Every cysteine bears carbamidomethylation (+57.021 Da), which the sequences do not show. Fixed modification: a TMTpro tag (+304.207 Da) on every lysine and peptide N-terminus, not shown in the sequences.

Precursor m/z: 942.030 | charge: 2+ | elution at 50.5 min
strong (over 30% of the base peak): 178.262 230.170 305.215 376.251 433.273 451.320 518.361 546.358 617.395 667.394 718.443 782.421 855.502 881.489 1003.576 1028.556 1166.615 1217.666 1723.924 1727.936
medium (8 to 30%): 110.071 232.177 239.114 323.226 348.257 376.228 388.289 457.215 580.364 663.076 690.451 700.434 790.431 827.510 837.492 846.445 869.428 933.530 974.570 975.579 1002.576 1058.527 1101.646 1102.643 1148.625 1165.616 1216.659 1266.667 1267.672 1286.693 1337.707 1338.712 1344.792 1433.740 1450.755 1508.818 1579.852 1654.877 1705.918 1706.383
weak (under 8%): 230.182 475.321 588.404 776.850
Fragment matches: 451.32 y1+ | 580.36 y2+ | 667.39 y3+ | 782.42 y4+ | 881.49 y5+ | 1028.56 y6+ | 1165.62 y7+ | 1266.67 y8+ | 1337.71 y9+ | 376.25 b1+ | 433.27 b2+ | 546.36 b3+ | 617.40 b4+ | 718.44 b5+ | 855.50 b6+ | 1002.58 b7+ | 1101.65 b8+ | 1216.66 b9+ | 700.43 b5-H2O+ | 837.49 b6-H2O+ | 348.26 a1+ | 518.36 a3+ | 690.45 a5+ | 827.51 a6+ | 974.57 a7+ | 239.11 internal TH | 110.07 H immonium | 305.22 cleaved tag
What it could be:
* AGIATHFVDSEK (prob. 99%)
Mods: only the fixed ones
Calculated monoisotopic mass: 1882.0446 Da
Explained intensity: 55%
Bond coverage: 11 of 11
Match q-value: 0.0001
Protein match: 3-hydroxyisobutyryl-CoA hydrolase, mitochondrial (Hibch, Q8QZS1)
Residues: 209-220
Protein's organism: Mus musculus
Order taken from the database: none

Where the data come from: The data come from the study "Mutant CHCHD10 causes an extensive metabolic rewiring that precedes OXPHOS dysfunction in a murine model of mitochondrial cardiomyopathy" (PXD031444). Species of origin: Mus musculus. Sample details: material: heart. The digesting enzyme was trypsin. Mass spectrometer Orbitrap Fusion Lumos, fragmentation HCD.